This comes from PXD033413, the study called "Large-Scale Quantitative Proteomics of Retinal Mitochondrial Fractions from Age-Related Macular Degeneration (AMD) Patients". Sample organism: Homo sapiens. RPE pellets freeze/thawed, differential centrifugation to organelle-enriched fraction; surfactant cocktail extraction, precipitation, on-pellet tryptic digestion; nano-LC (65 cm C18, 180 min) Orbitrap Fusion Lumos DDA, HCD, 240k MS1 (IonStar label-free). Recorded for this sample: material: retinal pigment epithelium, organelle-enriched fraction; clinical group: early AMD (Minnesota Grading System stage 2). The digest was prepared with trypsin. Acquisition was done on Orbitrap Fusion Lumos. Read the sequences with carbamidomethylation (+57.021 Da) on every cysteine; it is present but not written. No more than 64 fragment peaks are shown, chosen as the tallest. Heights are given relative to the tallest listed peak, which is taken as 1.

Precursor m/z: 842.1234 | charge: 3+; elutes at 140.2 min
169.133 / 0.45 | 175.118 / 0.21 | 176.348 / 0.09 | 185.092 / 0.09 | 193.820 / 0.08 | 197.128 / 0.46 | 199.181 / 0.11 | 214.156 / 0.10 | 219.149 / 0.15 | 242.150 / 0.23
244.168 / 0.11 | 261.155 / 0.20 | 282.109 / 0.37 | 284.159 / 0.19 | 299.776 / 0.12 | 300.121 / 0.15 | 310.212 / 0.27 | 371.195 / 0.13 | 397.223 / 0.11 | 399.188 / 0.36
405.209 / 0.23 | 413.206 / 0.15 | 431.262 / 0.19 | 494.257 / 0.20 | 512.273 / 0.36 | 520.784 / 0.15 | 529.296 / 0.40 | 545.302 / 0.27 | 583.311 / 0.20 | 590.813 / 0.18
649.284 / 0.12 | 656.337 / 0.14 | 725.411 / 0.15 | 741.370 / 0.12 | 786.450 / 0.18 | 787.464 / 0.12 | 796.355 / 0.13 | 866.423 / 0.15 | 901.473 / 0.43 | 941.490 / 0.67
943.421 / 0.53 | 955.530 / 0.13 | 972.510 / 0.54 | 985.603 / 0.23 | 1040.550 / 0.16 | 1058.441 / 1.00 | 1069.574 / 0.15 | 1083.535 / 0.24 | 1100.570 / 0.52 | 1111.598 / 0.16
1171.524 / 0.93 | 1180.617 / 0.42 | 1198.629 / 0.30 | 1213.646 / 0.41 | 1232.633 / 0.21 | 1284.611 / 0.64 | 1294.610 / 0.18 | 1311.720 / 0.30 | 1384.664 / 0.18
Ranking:
#1 KASELPVSEVASILQADLQNGLNK	99%
Mods: none
Precursor mass error: -2.4 ppm
Matched intensity: 56%
Cleavages seen: 14 of 23
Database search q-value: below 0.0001
Protein's organism: Homo sapiens
Observed mass: 2523.348 Da
Order not fixed by the main ion series: K1-L5, P6-V7, S8-E9, L18-Q19, G21-L22, N23-K24
Fragment assignments: 169.133 -> internal-PV-CO; 197.128 -> internal-PV; 214.156 -> internal-LQ-CO; 242.150 -> internal-LQ; 261.155 -> y2+; 284.159 -> internal-PVS; 310.212 -> internal-LPV; 399.188 -> b4-NH3+; 413.206 -> internal-PVSE; 431.262 -> y4+; 512.273 -> b5-NH3+; 520.784 -> b10++; 529.296 -> b5+; 545.302 -> y5+; 583.311 -> internal-PVSEVA; 590.813 -> b12-H2O++; 656.337 -> y6-NH3+; 725.411 -> b7+; 786.450 -> y7+; 901.473 -> y8+; 941.490 -> b9+; 972.510 -> y9+; 1040.550 -> b10+; 1083.535 -> y10-NH3+; 1100.570 -> y10+; 1111.598 -> b11+; 1180.617 -> b12-H2O+; 1198.629 -> b12+; 1213.646 -> y11+; 1311.720 -> b13+